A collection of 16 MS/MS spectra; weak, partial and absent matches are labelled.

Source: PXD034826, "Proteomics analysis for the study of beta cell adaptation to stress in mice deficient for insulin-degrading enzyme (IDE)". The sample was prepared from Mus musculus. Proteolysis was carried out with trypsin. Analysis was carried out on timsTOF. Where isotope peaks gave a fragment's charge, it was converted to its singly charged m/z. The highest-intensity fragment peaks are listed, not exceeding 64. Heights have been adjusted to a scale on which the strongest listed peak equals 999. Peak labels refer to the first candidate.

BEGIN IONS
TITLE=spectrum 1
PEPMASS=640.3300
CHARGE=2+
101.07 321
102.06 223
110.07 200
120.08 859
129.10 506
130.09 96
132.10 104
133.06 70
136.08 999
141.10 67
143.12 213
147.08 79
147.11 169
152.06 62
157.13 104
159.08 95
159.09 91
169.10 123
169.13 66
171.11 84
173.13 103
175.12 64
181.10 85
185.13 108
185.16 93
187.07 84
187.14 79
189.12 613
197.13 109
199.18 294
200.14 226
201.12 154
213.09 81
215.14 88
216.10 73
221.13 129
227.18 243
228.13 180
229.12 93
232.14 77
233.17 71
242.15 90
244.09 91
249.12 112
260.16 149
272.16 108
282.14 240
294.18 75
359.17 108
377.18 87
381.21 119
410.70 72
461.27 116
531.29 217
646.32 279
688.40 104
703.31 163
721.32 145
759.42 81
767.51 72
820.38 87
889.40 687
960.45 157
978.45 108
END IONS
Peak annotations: Imm-Q = 101.07 | Imm-E = 102.06 | Imm-F = 120.08 | y2-H2O = 171.11 | y2 = 189.12 | internal-AGS = 216.10 | a2 = 221.13 | b2 = 249.12 | internal-SAL = 272.16 | b3-H2O = 359.17 | b3 = 377.18 | y7 = 688.40 | b7-H2O = 703.31 | b7 = 721.32 | b8 = 820.38 | b9-H2O = 889.40 | b10-H2O = 960.45 | b10 = 978.45
ID: FTQAGSEVSALLG
Confidence: very strong, 99%
Modifications: none
Chemical formula: C56H90N14O20
Explained intensity: 38%
Bond coverage: 7 of 12
Protein match: ATP synthase F(1) complex catalytic subunit beta, mitochondrial (Atp5f1b, P56480)
Neutral mass: 1278.645 Da

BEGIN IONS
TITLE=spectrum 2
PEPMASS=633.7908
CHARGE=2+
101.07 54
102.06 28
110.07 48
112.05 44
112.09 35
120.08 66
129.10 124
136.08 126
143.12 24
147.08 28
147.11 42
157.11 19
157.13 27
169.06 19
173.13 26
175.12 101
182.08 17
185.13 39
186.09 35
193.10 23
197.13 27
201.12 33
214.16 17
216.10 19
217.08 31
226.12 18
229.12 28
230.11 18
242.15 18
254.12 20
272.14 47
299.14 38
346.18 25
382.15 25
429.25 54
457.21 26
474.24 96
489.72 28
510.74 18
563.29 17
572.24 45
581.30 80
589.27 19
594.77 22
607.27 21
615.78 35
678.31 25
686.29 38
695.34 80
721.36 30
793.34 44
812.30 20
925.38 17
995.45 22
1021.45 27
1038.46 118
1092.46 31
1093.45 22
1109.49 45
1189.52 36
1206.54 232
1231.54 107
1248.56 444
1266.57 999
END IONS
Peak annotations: no assignments
ID: unidentified
Neutral mass: 1265.567 Da

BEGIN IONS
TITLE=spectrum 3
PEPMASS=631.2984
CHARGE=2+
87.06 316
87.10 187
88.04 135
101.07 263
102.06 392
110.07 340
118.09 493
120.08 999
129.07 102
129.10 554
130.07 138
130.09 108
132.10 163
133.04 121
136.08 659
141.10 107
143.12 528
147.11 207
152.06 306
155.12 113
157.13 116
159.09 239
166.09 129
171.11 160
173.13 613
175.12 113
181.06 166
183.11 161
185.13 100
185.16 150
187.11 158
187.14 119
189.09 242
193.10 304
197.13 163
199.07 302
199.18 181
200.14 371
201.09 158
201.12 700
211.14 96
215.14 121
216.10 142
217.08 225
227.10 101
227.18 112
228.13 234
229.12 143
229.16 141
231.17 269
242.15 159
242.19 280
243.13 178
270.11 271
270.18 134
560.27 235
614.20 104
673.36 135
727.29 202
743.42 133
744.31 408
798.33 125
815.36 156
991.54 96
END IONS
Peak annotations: Imm-N = 87.06 | a1 = 88.04 | Imm-E = 102.06 | y1 = 118.09 | a2 = 189.09 | b2-H2O = 199.07 | b2 = 217.08 | y2 = 231.17 | b6-NH3 = 614.20 | b7-NH3 = 727.29 | b7 = 744.31 | b8-NH3 = 798.33 | b8 = 815.36
ID: DTNGENIAESLV
Confidence: moderate, 80%
Competing matches: none of these [very weak, 20%]
Neutral mass: 1260.582 Da

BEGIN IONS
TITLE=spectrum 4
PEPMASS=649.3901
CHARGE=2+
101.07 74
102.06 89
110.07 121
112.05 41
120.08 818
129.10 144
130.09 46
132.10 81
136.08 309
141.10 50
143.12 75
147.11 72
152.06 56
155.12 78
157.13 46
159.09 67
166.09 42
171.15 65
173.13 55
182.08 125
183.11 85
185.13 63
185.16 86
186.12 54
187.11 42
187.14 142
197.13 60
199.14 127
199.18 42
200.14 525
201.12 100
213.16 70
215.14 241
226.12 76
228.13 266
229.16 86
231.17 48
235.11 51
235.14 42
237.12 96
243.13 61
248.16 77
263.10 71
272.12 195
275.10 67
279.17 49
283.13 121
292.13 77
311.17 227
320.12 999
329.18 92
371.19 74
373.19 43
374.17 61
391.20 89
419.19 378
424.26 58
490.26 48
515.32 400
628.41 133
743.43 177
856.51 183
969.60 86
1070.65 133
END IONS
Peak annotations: y1-H2O = 129.10 | y1-NH3 = 130.09 | y1 = 147.11 | a2 = 200.14 | b2 = 228.13 | y2 = 248.16 | b3-H2O = 311.17 | b3 = 329.18 | b4-H2O = 424.26 | y5 = 515.32 | y6 = 628.41 | y7 = 743.43 | y8 = 856.51 | y9 = 969.60 | y10 = 1070.65
ID: NLTLIDLPGITK
Confidence: very strong, 99%
Modifications: none
Chemical formula: C59H104N14O18
Explained intensity: 30%
Bond coverage: 8 of 11
Neutral mass: 1296.766 Da

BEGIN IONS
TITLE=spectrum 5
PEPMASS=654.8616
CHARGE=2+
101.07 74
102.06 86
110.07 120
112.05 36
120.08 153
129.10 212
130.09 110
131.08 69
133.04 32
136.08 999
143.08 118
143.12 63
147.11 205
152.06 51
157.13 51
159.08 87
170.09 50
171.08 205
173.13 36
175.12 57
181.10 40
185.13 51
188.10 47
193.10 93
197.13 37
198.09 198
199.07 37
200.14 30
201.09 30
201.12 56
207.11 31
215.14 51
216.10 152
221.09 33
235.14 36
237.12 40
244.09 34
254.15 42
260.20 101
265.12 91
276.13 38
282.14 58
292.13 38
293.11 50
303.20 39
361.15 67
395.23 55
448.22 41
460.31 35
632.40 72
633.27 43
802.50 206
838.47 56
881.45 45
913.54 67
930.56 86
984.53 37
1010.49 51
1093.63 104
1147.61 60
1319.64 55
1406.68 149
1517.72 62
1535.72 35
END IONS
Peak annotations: Imm-Q = 101.07 | y1-H2O = 129.10 | y1-NH3 = 130.09 | Imm-Y = 136.08 | y1 = 147.11 | internal-TV-CO = 173.13 | a2 = 188.10 | internal-LT-H2O = 197.13 | b2-H2O = 198.09 | internal-TV = 201.12 | internal-LT = 215.14 | b2 = 216.10 | internal-TY-CO = 237.12 | y2 = 260.20 | internal-TY = 265.12 | internal-YQ = 292.13 | b3-H2O = 361.15 | y4 = 460.31 | y6 = 632.40 | y8 = 802.50 | y9-NH3 = 913.54 | y9 = 930.56 | y10 = 1093.63
ID: [+57.0215]-GTYQGLTATVLK
Confidence: moderate, 70%
Competing matches: none of these [very weak, 30%]
Neutral mass: 1307.709 Da

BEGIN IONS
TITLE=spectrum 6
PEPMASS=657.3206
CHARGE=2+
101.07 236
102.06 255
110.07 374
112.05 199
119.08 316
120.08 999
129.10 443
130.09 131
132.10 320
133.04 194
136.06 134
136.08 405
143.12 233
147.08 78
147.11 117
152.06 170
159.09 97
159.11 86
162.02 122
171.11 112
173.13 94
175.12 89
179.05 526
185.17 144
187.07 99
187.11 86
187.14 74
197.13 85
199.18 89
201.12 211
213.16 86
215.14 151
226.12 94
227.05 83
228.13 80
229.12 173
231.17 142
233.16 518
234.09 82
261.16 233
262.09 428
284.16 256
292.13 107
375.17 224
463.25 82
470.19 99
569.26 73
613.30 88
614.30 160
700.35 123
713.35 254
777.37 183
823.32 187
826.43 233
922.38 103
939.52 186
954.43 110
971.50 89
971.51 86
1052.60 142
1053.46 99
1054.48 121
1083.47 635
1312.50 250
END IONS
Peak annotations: Imm-E = 102.06 | Imm-H = 110.07 | Imm-F = 120.08 | y1 = 132.10 | y2-H2O = 213.16 | y2 = 231.17 | a2 = 233.16 | b2 = 261.16 | internal-PGGEE = 470.19 | b5 = 614.30 | y7 = 700.35 | b9 = 954.43 | b10 = 1083.47
ID: FLSEHPGGEEVL
Confidence: weak, 60%
Competing matches: none of these [weak, 40%]
Neutral mass: 1312.627 Da

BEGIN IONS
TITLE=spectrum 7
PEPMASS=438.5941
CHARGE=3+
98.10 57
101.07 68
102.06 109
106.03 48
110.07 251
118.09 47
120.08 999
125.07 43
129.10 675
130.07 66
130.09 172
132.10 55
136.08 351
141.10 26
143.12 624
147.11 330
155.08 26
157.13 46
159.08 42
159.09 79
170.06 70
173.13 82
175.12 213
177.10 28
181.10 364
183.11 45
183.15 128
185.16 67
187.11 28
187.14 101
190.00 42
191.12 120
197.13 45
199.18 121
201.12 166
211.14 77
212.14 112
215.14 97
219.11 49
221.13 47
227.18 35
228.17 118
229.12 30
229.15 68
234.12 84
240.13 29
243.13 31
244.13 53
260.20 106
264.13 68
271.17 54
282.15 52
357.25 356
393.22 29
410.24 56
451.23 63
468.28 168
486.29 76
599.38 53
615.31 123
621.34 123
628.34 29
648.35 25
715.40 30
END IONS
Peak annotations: Imm-E = 102.06 | y1-H2O = 129.10 | y1-NH3 = 130.09 | b2-H2O^2 = 141.10 | a1 = 143.12 | y1 = 147.11 | y2 = 260.20 | y3 = 357.25 | y4-H2O = 468.28 | y4 = 486.29 | y5 = 599.38 | b6 = 715.40
ID: [+57.0215]-IKDLSTIEPLK
Confidence: weak, 55%
Competing matches: IKD[+57.0215]LSTIEPLK [very weak, 5%]; none of these [weak, 40%]
The fragments leave the site open.
Neutral mass: 1312.760 Da

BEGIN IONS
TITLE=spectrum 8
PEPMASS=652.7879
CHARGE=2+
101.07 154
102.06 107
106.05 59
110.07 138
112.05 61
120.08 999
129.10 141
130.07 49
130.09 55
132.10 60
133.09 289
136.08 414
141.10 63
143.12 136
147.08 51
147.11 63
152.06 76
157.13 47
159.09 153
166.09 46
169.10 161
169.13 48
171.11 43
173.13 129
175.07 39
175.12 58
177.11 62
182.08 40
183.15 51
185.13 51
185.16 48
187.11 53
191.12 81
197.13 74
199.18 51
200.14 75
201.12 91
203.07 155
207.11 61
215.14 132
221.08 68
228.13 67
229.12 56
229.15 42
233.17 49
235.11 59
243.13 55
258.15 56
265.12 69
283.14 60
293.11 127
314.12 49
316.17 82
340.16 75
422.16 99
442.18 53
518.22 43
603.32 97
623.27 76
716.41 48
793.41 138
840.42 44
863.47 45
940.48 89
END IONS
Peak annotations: Imm-E = 102.06 | y1 = 106.05 | Imm-F = 120.08 | Imm-Y = 136.08 | y2-H2O = 203.07 | y2 = 221.08 | a2 = 265.12 | b2 = 293.11 | internal-FPA = 316.17 | b3 = 422.16 | internal-PAFSD = 518.22 | y6 = 623.27
ID: YEELFPAFSDS
Confidence: moderate, 65%
Competing matches: none of these [very weak, 35%]
Neutral mass: 1303.561 Da

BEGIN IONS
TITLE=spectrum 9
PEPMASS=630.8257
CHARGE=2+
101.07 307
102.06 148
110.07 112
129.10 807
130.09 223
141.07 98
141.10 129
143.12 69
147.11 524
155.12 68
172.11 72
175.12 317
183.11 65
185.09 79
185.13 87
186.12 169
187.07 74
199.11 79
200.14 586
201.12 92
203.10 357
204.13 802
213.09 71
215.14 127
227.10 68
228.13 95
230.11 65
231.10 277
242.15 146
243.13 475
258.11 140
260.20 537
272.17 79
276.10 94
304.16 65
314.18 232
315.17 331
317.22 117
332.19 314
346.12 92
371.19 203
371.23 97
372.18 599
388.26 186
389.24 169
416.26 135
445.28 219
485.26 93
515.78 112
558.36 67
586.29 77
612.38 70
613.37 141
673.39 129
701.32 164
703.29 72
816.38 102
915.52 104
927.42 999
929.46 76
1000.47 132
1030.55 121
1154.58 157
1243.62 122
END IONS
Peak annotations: Imm-Q = 101.07 | Imm-E = 102.06 | y1-H2O = 129.10 | y1-NH3 = 130.09 | y1 = 147.11 | y2-H2O = 186.12 | a2 = 203.10 | y2 = 204.13 | b2-H2O = 213.09 | b2 = 231.10 | y3-NH3 = 315.17 | y3 = 332.19 | b3 = 346.12 | y4 = 445.28 | y9^2 = 515.78 | y5 = 558.36 | y6 = 673.39 | b6 = 703.29 | b7 = 816.38 | y8 = 915.52 | b8 = 929.46 | y9 = 1030.55
ID: TEDNKDLIQGK
Confidence: very strong, 99%
Modifications: none
Chemical formula: C52H89N15O21
Explained intensity: 42%
Bond coverage: 8 of 10
Protein match: Protein disulfide-isomerase A3 (Pdia3, P27773)
Neutral mass: 1259.637 Da

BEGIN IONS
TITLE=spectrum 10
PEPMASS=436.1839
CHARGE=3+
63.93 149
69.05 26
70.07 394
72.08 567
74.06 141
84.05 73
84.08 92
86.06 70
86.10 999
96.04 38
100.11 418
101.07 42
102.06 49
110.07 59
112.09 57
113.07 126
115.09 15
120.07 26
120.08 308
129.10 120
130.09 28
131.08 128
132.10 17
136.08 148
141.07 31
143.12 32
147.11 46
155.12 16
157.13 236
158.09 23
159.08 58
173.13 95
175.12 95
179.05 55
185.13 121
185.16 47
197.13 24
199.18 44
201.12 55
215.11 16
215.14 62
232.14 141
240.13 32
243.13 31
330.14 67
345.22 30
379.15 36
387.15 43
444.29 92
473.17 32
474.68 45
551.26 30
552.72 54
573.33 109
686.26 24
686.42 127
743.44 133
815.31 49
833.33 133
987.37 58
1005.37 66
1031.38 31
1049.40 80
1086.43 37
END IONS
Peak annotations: no assignments
ID: no confident match
Neutral mass: 1305.530 Da

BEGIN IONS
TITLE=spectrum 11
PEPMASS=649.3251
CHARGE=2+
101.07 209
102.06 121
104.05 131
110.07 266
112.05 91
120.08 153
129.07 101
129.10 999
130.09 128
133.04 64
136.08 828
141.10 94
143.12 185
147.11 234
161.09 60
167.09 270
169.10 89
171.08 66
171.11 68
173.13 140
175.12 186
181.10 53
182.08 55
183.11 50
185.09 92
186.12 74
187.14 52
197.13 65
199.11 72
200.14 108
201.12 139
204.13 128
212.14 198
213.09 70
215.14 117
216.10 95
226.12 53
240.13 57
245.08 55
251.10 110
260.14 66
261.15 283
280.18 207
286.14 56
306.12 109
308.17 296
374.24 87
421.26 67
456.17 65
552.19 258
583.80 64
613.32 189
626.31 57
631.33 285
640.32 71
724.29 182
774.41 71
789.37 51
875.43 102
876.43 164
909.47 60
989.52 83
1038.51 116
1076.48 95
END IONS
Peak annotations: Imm-E = 102.06 | Imm-M = 104.05 | y1-H2O = 129.10 | y1-NH3 = 130.09 | Imm-Y = 136.08 | y1 = 147.11 | y2-H2O = 186.12 | y2 = 204.13 | b2 = 260.14 | y10^2 = 583.80 | prec-H2O^2 = 640.32 | y8 = 909.47 | y9 = 1038.51
ID: MKETAE[+57.0215]AYLGK
Confidence: weak, 45%
Competing matches: none of these [weak, 55%]
Neutral mass: 1296.636 Da

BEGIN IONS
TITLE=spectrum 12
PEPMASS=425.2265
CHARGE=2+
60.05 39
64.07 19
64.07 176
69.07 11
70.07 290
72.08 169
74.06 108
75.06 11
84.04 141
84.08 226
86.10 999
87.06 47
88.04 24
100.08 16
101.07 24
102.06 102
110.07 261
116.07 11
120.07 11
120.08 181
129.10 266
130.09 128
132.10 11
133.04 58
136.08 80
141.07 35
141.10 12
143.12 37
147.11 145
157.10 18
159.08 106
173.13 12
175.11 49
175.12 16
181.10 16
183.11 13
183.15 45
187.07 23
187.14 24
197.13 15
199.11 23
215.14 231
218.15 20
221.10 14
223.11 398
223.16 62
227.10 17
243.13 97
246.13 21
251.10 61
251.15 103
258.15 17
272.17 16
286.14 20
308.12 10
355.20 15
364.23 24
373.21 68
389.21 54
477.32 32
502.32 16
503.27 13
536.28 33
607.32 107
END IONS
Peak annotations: Imm-E-H2O = 84.04 | Imm-K-NH3 = 84.08 | Imm-L/I = 86.10 | Imm-N = 87.06 | Imm-E = 102.06 | Imm-F = 120.08 | y1-H2O = 129.10 | y1-NH3 = 130.09 | y1 = 147.11 | a2 = 215.14 | y2 = 218.15 | b2 = 243.13 | y4 = 389.21 | y5 = 536.28 | y6 = 607.32
ID: LEAFGNAK
Confidence: moderate, 75%
Competing matches: none of these [very weak, 25%]
Neutral mass: 848.438 Da

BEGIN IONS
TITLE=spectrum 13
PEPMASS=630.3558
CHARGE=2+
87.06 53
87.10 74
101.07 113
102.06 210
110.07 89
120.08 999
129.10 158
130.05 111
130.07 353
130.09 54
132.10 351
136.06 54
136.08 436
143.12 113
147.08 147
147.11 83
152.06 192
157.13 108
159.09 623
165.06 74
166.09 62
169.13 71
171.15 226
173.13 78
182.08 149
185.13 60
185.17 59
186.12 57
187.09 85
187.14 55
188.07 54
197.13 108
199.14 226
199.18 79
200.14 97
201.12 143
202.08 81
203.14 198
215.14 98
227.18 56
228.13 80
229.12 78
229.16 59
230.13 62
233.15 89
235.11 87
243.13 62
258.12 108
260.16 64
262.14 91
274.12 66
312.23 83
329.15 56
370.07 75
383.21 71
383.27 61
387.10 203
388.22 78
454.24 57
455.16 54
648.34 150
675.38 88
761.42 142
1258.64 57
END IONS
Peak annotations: Imm-E = 102.06 | y1 = 132.10 | Imm-Y = 136.08 | Imm-W = 159.09 | a2 = 171.15 | y2-H2O = 185.13 | b2 = 199.14 | y2 = 203.14 | b3 = 312.23 | b4 = 383.27 | b6 = 675.38
ID: VVLAYEPVWAI
Confidence: strong, 85%
Competing matches: none of these [very weak, 15%]
Modifications: none
Chemical formula: C63H94N12O15
Explained intensity: 30%
Bond coverage: 6 of 10
Protein match: Triosephosphate isomerase (Tpi1, P17751)
Neutral mass: 1258.697 Da

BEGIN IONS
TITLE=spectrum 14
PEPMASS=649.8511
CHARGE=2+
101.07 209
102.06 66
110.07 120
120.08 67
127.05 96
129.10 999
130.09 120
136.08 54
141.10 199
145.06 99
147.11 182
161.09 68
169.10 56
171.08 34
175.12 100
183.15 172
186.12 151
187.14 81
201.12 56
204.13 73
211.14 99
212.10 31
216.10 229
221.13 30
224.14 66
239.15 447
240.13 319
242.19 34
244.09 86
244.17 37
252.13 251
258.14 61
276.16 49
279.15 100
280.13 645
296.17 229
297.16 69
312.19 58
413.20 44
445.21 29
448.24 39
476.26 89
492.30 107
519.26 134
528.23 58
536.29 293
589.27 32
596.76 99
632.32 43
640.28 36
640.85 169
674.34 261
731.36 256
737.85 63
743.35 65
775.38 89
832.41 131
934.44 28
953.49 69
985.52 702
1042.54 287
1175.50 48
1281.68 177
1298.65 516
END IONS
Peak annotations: Imm-Q = 101.07 | Imm-E = 102.06 | y1-H2O = 129.10 | y1-NH3 = 130.09 | y1 = 147.11 | y2-H2O = 258.14 | y2 = 276.16 | b2-H2O = 296.17 | b2-NH3 = 297.16 | internal-PIT = 312.19 | y4 = 448.24 | internal-PETAE = 528.23 | prec-H2O^2 = 640.85 | y6 = 674.34 | y7 = 775.38 | y9 = 985.52
ID: [+57.0215]-QKPITPETAEK
Confidence: weak, 45%
Competing matches: QKPITPE[+57.0215]TAEK [very weak, 15%]; QK[+57.0215]PITPETAEK [very weak, 10%]; none of these [very weak, 30%]
The fragments leave the site open.
Neutral mass: 1297.688 Da

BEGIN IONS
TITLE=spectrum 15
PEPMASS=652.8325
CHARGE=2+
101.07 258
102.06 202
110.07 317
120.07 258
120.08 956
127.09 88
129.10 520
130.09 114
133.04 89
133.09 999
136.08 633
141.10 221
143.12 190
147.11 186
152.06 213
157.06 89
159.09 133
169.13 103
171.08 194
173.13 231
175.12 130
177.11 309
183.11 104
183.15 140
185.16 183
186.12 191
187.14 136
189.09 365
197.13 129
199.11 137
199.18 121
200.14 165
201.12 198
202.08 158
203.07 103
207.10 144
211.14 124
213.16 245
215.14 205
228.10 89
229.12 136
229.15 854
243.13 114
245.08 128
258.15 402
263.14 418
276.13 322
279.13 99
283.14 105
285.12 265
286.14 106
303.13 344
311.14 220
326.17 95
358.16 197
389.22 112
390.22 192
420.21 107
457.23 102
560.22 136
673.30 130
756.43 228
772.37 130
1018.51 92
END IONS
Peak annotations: y1-H2O = 102.06 | y1 = 120.07 | y2-H2O = 189.09 | b2 = 203.07 | y2 = 207.10 | y4-H2O = 303.13 | y5 = 420.21 | b5 = 560.22 | b6 = 673.30 | b7 = 772.37
ID: SDIDEIVLVGGST
Confidence: strong, 90%
Modifications: none
Chemical formula: C55H93N13O23
Explained intensity: 13%
Bond coverage: 7 of 12
Protein match: Endoplasmic reticulum chaperone BiP (Hspa5, P20029)
Neutral mass: 1303.650 Da

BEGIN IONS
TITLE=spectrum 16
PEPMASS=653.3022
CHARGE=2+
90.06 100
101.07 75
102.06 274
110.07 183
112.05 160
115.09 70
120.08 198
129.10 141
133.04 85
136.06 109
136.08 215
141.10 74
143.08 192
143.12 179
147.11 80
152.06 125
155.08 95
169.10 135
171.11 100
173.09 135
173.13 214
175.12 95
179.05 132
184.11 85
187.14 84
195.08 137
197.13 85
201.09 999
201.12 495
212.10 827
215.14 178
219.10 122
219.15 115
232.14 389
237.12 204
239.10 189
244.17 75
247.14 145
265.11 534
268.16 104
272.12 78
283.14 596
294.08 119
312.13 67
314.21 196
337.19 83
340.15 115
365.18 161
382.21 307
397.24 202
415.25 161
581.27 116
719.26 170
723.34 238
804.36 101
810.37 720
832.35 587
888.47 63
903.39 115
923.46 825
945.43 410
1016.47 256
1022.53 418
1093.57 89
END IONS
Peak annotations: y1 = 90.06 | Imm-E = 102.06 | Imm-H = 110.07 | Imm-Y = 136.08 | y2-H2O = 201.09 | y2 = 219.10 | y3-H2O = 272.12 | b3 = 312.13 | b6 = 719.26 | b7 = 832.35 | b8 = 945.43 | b9 = 1016.47
ID: SSHYDELLAAEA
Confidence: very strong, 99%
Modifications: none
Chemical formula: C56H84N14O22
Explained intensity: 25%
Bond coverage: 7 of 11
Protein match: Staphylococcal nuclease domain-containing protein 1 (Snd1, Q78PY7)
Neutral mass: 1304.590 Da